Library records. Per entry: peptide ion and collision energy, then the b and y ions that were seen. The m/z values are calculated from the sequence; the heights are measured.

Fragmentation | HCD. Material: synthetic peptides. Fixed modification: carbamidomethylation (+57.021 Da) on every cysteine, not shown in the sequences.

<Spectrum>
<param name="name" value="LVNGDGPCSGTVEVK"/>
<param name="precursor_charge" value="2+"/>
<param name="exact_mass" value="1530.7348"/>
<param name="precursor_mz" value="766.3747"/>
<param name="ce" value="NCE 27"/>
<productMz>147.113 213.160 246.181 327.203 375.224 384.224 474.292 488.742 499.251 517.253 556.273 574.766 575.340 603.277 632.361 660.298 709.833 719.393 813.356 879.424 900.388 976.477 1033.498 1058.457 1148.525 1157.526 1205.547 1286.568 1319.590 1385.637 1418.658</productMz>
<i>2321 5928 3137 2854 2615 585 1003 1403 2720 1169 372 706 490 1158 2634 9580 1653 2812 343 684 196 6001 10000 422 2942 459 5566 810 6646 330 215</i>
<assignment>"y(1)" "b(2)" "y(2)" "b(3)" "y(3)" "b(4)" "y(4)" "y(9)^2" "b(5)" "y(10)^2" "b(6)" "y(11)^2" "y(5)" "y(12)^2" "y(6)" "y(13)^2" "y(14)^2" "y(7)" "b(8)" "y(8)" "b(9)" "y(9)" "y(10)" "b(11)" "y(11)" "b(12)" "y(12)" "b(13)" "y(13)" "b(14)" "y(14)"</assignment>
</Spectrum>

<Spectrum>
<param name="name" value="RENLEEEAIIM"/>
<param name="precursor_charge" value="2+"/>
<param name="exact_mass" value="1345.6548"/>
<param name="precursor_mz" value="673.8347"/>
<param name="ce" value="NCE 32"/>
<productMz>150.058 263.142 386.185 450.707 486.225 513.278 642.321 771.363 900.406 971.443 1084.527 1197.611</productMz>
<i>1572 2915 483 1160 774 394 1292 1445 3596 10000 9956 669</i>
<assignment>"y(1)" "y(2)" "b(6)^2" "b(7)^2" "b(8)^2" "b(4)" "b(5)" "b(6)" "b(7)" "b(8)" "b(9)" "b(10)"</assignment>
</Spectrum>

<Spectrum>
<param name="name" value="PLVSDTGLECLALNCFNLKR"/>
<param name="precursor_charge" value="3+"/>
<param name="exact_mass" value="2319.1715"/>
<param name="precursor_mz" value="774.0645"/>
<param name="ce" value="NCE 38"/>
<productMz>175.119 211.144 303.214 310.213 339.208 397.245 416.298 419.224 476.245 512.271 530.341 532.787 613.319 670.341 677.409 769.384 783.425 837.440 912.467 951.483 962.474 1064.567 1072.498 1073.537 1135.604 1248.688 1408.719 1537.761</productMz>
<i>9263 10000 1654 1462 3779 350 1174 346 353 989 1288 327 605 2050 2145 378 1548 2939 1622 5288 417 4646 877 1923 4700 1857 1836 1273</i>
<assignment>"y(1)" "b(2)" "y(2)" "b(3)" "y(5)^2" "b(4)" "y(3)" "y(6)^2" "y(7)^2" "b(5)" "y(4)" "y(8)^2" "b(6)" "b(7)" "y(5)" "y(12)^2" "b(8)" "y(6)" "b(9)" "y(7)" "y(16)^2" "y(8)" "b(10)" "b(19)^2" "y(9)" "y(10)" "y(11)" "y(12)"</assignment>
</Spectrum>

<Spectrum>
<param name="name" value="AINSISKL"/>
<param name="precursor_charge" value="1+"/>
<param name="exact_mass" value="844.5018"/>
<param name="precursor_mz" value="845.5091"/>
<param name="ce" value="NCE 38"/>
<productMz>185.128 260.197 299.171 347.229 386.203 547.345 586.320 661.388</productMz>
<i>10000 3582 8555 3984 7637 1008 684 577</i>
<assignment>"b(2)" "y(2)" "b(3)" "y(3)" "b(4)" "y(5)" "b(6)" "y(6)"</assignment>
</Spectrum>

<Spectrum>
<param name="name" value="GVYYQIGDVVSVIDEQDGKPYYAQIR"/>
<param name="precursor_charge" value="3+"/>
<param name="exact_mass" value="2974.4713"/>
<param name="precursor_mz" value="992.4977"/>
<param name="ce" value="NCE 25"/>
<productMz>157.097 175.119 288.203 320.160 416.262 455.743 483.224 487.299 519.790 548.301 605.814 611.282 650.362 669.844 724.366 734.365 781.388 791.878 813.425 848.420 896.415 897.955 910.478 941.471 991.005 995.483 1038.573 1040.539 1094.552 1095.595 1098.053 1126.563 1163.566 1181.584 1183.105 1210.621 1247.135 1280.652 1328.666 1338.680 1344.645 1410.198 1467.723 1582.750 1695.834 1765.864 1794.902 1881.934</productMz>
<i>213 153 64 2981 93 74 936 144 16 104 63 1163 132 56 1667 235 181 409 30 698 157 398 1488 1929 2050 296 47 883 193 549 1285 10000 39 33 5322 119 2189 21 1294 85 24 302 198 193 148 22 26 55</i>
<assignment>"b(2)" "y(1)" "y(2)" "b(3)" "y(3)" "y(7)^2" "b(4)" "y(4)" "y(8)^2" "y(9)^2" "y(10)^2" "b(5)" "y(5)" "y(11)^2" "b(6)" "y(12)^2" "b(7)" "y(13)^2" "y(6)" "y(14)^2" "b(8)" "y(15)^2" "y(7)" "y(16)^2" "y(17)^2" "b(9)" "y(8)" "y(18)^2" "b(10)" "y(9)" "y(19)^2" "y(20)^2" "b(21)^2" "b(11)" "y(21)^2" "y(10)" "y(22)^2" "b(12)" "y(23)^2" "y(11)" "b(24)^2" "y(24)^2" "y(12)" "y(13)" "y(14)" "b(16)" "y(15)" "y(16)"</assignment>
</Spectrum>

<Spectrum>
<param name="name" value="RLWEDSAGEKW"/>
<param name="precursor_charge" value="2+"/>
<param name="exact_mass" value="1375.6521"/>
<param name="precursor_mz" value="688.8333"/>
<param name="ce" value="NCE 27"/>
<productMz>205.097 270.192 333.192 394.190 429.709 456.272 458.220 462.235 519.256 522.741 585.314 586.788 590.293 677.325 700.341 787.373 792.352 858.410 915.432 921.395 1044.474 1107.474 1172.569 1220.558</productMz>
<i>1440 428 4280 71 97 461 219 307 622 104 915 586 240 1348 2998 840 252 2089 2324 91 10000 111 1550 116</i>
<assignment>"y(1)" "b(2)" "y(2)" "b(6)^2" "b(7)^2" "b(3)" "b(8)^2" "y(3)" "y(4)" "b(9)^2" "b(4)" "b(10)^2" "y(5)" "y(6)" "b(5)" "b(6)" "y(7)" "b(7)" "b(8)" "y(8)" "b(9)" "y(9)" "b(10)" "y(10)"</assignment>
</Spectrum>

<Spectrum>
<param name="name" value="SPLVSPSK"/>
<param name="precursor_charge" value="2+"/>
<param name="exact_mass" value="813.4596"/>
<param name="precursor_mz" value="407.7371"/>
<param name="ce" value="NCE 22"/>
<productMz>147.113 185.092 234.145 298.176 315.695 331.198 364.221 397.245 418.230 484.277 517.298 581.329 630.382 668.361 727.435</productMz>
<i>293 2937 165 2253 825 958 10000 1261 4436 293 4983 51 6367 158 397</i>
<assignment>"y(1)" "b(2)" "y(2)" "b(3)" "y(6)^2" "y(3)" "y(7)^2" "b(4)" "y(4)" "b(5)" "y(5)" "b(6)" "y(6)" "b(7)" "y(7)"</assignment>
</Spectrum>

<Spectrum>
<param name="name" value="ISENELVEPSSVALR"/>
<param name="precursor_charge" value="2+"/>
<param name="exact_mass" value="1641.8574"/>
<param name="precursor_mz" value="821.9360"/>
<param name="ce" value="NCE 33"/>
<productMz>175.119 201.123 288.203 330.166 359.240 365.216 444.209 458.309 545.341 573.251 632.373 686.336 729.425 785.404 858.468 914.447 957.536 1070.620 1199.663 1313.706 1442.749 1529.781</productMz>
<i>997 573 260 170 614 58 405 204 212 1882 351 426 10000 181 7300 89 7012 3418 840 682 164 193</i>
<assignment>"y(1)" "b(2)" "y(2)" "b(3)" "y(3)" "y(7)^2" "b(4)" "y(4)" "y(5)" "b(5)" "y(6)" "b(6)" "y(7)" "b(7)" "y(8)" "b(8)" "y(9)" "y(10)" "y(11)" "y(12)" "y(13)" "y(14)"</assignment>
</Spectrum>

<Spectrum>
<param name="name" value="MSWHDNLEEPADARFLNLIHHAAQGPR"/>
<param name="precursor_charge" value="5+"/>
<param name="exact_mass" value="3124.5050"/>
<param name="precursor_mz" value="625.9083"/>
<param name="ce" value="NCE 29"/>
<productMz>175.119 219.080 272.172 300.167 329.126 329.193 368.696 386.148 437.226 442.690 457.252 493.768 507.211 528.289 542.218 543.974 550.310 567.653 571.732 599.326 605.996 607.331 629.675 657.245 662.026 663.873 705.040 736.385 737.407 748.054 771.288 785.749 797.383 823.763 862.105 873.444 884.372 907.792 908.490 992.535 1013.415 1142.457</productMz>
<i>144 348 57 29 33 159 1611 304 1655 345 174 146 691 682 162 71 157 3076 331 1512 723 303 1008 246 10000 42 2788 1355 561 1492 920 112 71 106 257 532 851 57 145 95 616 394</i>
<assignment>"y(1)" "b(2)" "y(2)" "y(6)^2" "b(5)^2" "y(3)" "y(7)^2" "b(6)^2" "y(8)^2" "b(7)^2" "y(4)" "y(9)^2" "b(8)^2" "y(5)" "b(4)" "y(14)^3" "y(10)^2" "y(15)^3" "b(9)^2" "y(6)" "y(16)^3" "y(11)^2" "y(17)^3" "b(5)" "y(18)^3" "y(12)^2" "y(19)^3" "y(7)" "y(13)^2" "y(20)^3" "b(6)" "y(21)^3" "b(20)^3" "y(22)^3" "y(23)^3" "y(8)" "b(7)" "y(24)^3" "y(16)^2" "y(18)^2" "b(8)" "b(9)"</assignment>
</Spectrum>

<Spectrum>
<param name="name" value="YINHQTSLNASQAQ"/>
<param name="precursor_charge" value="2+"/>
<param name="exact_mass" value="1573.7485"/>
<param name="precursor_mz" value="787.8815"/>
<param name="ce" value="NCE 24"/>
<productMz>147.076 218.114 277.155 346.172 433.204 504.241 528.257 536.265 571.783 615.299 649.808 656.315 679.328 714.847 757.363 844.395 957.479 1071.522 1142.559 1229.591 1357.650 1428.687</productMz>
<i>6978 10000 478 1653 3379 749 508 364 1136 1461 721 1847 1118 3203 3018 1799 6055 924 1295 806 1040 852</i>
<assignment>"y(1)" "y(2)" "b(2)" "y(3)" "y(4)" "y(5)" "b(4)" "b(9)^2" "b(10)^2" "b(11)^2" "y(12)^2" "b(5)" "b(12)^2" "b(13)^2" "b(6)" "b(7)" "b(8)" "b(9)" "b(10)" "b(11)" "b(12)" "b(13)"</assignment>
</Spectrum>

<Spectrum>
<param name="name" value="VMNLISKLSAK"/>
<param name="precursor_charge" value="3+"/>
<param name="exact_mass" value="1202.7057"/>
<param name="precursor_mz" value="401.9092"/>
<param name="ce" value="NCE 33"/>
<productMz>147.113 218.150 231.116 273.684 305.182 317.200 345.159 373.742 418.266 430.284 458.243 546.361 552.826 633.393 746.477 859.561 973.604</productMz>
<i>1865 1045 969 71 3782 364 1192 707 3669 823 250 1696 693 10000 7729 2231 1021</i>
<assignment>"y(1)" "y(2)" "b(2)" "y(5)^2" "y(3)" "y(6)^2" "b(3)" "y(7)^2" "y(4)" "y(8)^2" "b(4)" "y(5)" "y(10)^2" "y(6)" "y(7)" "y(8)" "y(9)"</assignment>
</Spectrum>

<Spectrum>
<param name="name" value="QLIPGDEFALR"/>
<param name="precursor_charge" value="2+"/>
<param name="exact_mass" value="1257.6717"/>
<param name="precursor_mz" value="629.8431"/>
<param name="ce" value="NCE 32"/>
<productMz>175.119 242.150 288.203 355.234 359.240 452.287 452.730 506.309 509.272 635.351 750.378 807.400 904.452 1017.536 1130.620</productMz>
<i>373 3293 75 2188 109 18 3010 406 164 905 269 876 10000 1155 88</i>
<assignment>"y(1)" "b(2)" "y(2)" "b(3)" "y(3)" "b(4)" "y(8)^2" "y(4)" "y(9)^2" "y(5)" "y(6)" "y(7)" "y(8)" "y(9)" "y(10)"</assignment>
</Spectrum>